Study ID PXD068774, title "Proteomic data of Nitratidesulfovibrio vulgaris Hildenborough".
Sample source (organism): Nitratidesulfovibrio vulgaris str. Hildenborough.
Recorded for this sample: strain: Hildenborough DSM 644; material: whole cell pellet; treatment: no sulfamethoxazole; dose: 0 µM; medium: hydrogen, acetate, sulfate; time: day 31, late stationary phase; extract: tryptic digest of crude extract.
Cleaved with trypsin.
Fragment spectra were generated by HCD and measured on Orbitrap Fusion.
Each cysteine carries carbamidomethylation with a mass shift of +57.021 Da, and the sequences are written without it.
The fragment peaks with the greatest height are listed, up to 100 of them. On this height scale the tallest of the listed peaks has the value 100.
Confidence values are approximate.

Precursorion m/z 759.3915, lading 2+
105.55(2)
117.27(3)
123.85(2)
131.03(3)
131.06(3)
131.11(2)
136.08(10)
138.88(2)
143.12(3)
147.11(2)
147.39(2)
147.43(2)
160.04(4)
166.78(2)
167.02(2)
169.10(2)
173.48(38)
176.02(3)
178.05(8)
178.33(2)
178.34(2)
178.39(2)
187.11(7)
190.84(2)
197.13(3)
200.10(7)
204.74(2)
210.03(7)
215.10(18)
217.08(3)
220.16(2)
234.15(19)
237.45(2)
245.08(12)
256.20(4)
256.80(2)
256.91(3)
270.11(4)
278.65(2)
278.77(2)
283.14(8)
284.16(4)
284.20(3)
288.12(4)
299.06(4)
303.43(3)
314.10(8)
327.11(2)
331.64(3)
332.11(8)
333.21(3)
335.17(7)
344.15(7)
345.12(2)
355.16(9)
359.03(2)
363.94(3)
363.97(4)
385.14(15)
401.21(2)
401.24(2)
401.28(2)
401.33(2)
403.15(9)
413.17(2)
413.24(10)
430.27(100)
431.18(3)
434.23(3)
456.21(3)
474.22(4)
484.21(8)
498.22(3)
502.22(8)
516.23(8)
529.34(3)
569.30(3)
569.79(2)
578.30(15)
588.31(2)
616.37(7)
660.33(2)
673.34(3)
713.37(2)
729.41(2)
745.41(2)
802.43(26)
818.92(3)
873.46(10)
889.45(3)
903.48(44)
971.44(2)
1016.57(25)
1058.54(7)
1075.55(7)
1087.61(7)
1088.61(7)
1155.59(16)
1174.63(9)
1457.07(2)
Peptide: VDESALTGESVPVSK (0.99)
Formula: C64H108N16O26; Bond coverage: 13 of 14; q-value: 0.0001; Organism: Nitratidesulfovibrio vulgaris; Precursor neutral mass: 1516.768 Da; Stretches of unproven order: V1-D2
Peaks accounted for: 147.11 = y(1), 187.11 = a(2), 197.13 = internal-VP, 215.10 = b(2), 217.08 = internal-ES, 234.15 = y(2), 245.08 = internal-DE, 270.11 = internal-ESA-H2O, 284.16 = internal-SVP, 288.12 = internal-ESA, 314.10 = internal-DES-H2O, 332.11 = internal-DES, 333.21 = y(3), 344.15 = b(3), 403.15 = internal-DESA, 413.17 = b(4)-H2O, 413.24 = y(4)-NH3, 430.27 = y(4), 431.18 = b(4), 474.22 = a(5), 484.21 = b(5)-H2O, 502.22 = b(5), 529.34 = y(5), 616.37 = y(6), 745.41 = y(7), 802.43 = y(8), 903.48 = y(9), 971.44 = b(10)-H2O, 1016.57 = y(10), 1087.61 = y(11), 1088.61 = y(11) isotope, 1174.63 = y(12)